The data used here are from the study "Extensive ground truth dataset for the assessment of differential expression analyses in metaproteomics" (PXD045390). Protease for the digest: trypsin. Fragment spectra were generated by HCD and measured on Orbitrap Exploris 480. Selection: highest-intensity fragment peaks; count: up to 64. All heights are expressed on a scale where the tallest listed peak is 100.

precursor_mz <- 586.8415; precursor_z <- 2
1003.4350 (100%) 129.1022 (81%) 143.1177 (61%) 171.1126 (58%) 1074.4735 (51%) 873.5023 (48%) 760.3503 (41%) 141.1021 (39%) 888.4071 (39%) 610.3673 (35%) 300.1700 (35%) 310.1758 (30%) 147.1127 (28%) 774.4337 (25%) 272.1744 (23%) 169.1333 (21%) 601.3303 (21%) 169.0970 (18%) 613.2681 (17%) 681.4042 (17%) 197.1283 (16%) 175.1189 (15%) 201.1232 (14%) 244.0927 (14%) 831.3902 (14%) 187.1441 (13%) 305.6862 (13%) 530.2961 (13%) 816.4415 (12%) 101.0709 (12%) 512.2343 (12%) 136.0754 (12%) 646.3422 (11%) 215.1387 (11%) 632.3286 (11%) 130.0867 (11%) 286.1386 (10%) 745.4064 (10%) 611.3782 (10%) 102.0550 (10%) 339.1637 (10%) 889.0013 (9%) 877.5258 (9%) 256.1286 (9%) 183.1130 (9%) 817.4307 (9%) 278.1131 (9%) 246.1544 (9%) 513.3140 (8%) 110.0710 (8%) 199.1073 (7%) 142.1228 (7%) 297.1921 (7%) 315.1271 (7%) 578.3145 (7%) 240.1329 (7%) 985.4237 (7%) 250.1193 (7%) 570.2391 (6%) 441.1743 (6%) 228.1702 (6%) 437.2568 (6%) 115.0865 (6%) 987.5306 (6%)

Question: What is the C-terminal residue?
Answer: Lysine [K].

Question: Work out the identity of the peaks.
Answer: 101.0709 -> imm Q, 102.0550 -> imm E, 129.1022 -> y_1-H2O, 130.0867 -> y_1-NH3, 147.1127 -> y_1, 272.1744 -> a_2, 300.1700 -> b_2, 437.2568 -> y_7++, 530.2961 -> y_8++, 646.3422 -> y_5, 774.4337 -> y_6, 873.5023 -> y_7

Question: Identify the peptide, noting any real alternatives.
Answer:
1. LWVKEELQK (90%)
Probably mixed in: VADGAFTSDYK (2+), giving 171.1126 -> b_2, 286.1386 -> b_3, 310.1758 -> y_2, 512.2343 -> y_4, 760.3503 -> y_6, 831.3902 -> y_7, 888.4071 -> y_8, 1003.4350 -> y_9, 1074.4735 -> y_10